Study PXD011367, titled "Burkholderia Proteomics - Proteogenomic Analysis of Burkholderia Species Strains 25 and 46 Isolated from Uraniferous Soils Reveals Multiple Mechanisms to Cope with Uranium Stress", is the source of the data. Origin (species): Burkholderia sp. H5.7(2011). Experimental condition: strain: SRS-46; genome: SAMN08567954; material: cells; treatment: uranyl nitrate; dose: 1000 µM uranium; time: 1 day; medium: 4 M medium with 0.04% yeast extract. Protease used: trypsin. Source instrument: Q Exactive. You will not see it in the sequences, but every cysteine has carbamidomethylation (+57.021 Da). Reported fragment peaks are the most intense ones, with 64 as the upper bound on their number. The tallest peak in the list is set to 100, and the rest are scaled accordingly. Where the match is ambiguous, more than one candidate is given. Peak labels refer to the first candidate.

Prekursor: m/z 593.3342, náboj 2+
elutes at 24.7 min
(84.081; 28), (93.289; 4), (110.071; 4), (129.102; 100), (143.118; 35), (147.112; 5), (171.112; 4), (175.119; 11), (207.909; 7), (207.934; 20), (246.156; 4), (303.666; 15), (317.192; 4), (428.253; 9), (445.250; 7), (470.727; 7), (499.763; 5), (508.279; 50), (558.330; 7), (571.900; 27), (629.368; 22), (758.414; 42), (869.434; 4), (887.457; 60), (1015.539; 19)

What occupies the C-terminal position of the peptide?
Arginine, symbol R.

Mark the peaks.
175.119 y1 | 246.156 y2 | 317.192 y3 | 445.250 y4 | 558.330 y5 | 629.368 y6 | 758.414 y7 | 887.457 y8 | 508.279 y9^2 | 171.112 b2 | 428.253 b4 | 499.763 y9-NH3^2 | 143.118 a2 | 84.081 Imm-K-NH3

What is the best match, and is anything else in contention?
{"AVKEEALQAAR": "99%"}

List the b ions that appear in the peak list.
b2 and b4.